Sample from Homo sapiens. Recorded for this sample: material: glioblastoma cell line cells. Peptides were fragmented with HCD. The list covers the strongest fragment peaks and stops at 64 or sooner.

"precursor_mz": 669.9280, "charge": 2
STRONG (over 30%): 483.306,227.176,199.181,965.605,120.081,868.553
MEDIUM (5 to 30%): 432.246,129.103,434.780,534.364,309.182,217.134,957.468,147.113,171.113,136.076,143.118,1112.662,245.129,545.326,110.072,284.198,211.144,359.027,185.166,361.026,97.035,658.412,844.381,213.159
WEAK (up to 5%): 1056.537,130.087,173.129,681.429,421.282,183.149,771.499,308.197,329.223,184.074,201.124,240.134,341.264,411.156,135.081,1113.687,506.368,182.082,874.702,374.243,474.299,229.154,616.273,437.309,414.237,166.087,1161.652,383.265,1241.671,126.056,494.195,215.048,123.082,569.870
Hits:
* ILFPPLLIPTSK (very strong, 99%)
Molecular formula: C67H111N13O15
Precursor error: +6.9 ppm
Explained intensity: 73%
Bonds covered: 8 of 11
Source protein: ATP synthase F(0) complex subunit a (MT-ATP6, P00846)
Precursor neutral mass: 1337.841 Da
Order not shown by the fragments: P9-S11
Annotated peaks:
m/z 120.081: imm F
m/z 129.103: y_1-H2O
m/z 130.087: y_1-NH3
m/z 147.113: y_1
m/z 183.149: PL-CO internal
m/z 199.181: a_2
m/z 211.144: PL internal
m/z 217.134: FP-CO internal
m/z 227.176: b_2
m/z 245.129: FP internal
m/z 308.197: PPL internal
m/z 374.243: b_3
m/z 414.237: y_4-H2O
m/z 421.282: PPLL internal
m/z 432.246: y_4
m/z 434.780: y_8 2+
m/z 474.299: y_9-H2O 2+
m/z 483.306: y_9 2+
m/z 534.364: PPLLI internal
m/z 545.326: y_5
m/z 658.412: y_6
m/z 681.429: b_6
m/z 771.499: y_7
m/z 868.553: y_8
m/z 965.605: y_9